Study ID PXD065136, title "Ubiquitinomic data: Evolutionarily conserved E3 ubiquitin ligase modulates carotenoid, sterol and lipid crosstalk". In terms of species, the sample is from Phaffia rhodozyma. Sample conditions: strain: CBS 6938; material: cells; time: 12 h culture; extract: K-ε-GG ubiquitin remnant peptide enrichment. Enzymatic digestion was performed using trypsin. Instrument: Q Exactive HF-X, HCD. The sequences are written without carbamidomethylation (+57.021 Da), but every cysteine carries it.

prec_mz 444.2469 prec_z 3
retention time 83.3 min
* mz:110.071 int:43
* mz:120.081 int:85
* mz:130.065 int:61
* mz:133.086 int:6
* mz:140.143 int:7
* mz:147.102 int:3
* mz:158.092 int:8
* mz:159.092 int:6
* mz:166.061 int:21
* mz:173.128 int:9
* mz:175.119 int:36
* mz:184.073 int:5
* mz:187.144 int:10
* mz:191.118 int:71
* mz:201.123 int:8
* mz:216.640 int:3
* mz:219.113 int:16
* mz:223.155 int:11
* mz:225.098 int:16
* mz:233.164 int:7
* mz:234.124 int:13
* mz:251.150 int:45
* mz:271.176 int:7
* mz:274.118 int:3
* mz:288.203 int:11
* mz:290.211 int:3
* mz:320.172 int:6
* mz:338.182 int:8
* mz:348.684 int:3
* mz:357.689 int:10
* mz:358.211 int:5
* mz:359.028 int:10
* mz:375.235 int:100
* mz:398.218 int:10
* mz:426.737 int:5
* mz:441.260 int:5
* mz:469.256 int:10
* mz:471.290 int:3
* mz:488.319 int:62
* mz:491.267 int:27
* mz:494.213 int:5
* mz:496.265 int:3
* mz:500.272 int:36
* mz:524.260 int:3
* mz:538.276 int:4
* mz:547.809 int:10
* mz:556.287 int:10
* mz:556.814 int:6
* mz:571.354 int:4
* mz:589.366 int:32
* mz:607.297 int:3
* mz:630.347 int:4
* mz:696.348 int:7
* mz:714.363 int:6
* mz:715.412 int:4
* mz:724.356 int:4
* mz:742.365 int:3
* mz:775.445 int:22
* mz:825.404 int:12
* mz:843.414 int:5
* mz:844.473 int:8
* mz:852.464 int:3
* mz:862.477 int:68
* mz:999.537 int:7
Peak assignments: 175.119 = y1, 288.203 = y2, 375.235 = y3, 488.319 = y4, 589.366 = y5, 775.445 = y6, 862.477 = y7, 999.537 = y8, 500.272 = y8^2, 556.814 = y9^2, 630.347 = y10^2, 219.113 = b2, 469.256 = b4, 556.287 = b5, 742.365 = b6, 843.414 = b7, 158.092 = y1-NH3, 271.176 = y2-NH3, 358.211 = y3-NH3, 471.290 = y4-NH3, 571.354 = y5-H2O, 844.473 = y7-H2O, 491.267 = y8-H2O^2, 547.809 = y9-H2O^2, 538.276 = b5-H2O, 724.356 = b6-H2O, 825.404 = b7-H2O, 191.118 = a2, 441.260 = a4, 173.128 = int(LS-CO), 201.123 = int(LS), 223.155 = int(IH-CO), 225.098 = int(HS), 251.150 = int(IH), 274.118 = int(SW), 320.172 = int(IHS-H2O), 338.182 = int(IHS), 398.218 = int(FIH), 524.260 = int(IHSW), 110.071 = H immonium, 120.081 = F immonium, 159.092 = W immonium
Proposed sequence: AFIHSWTLSLR - 0.99
PTMs: none; Calculated mass: 1329.7194 Da; Matched intensity: 81%; Backbone bonds with an ion: 10 of 10; Protein: Predicted dehydrogenase (A0A0F7SFM9); Species: Phaffia rhodozyma; Measured neutral mass: 1329.719 Da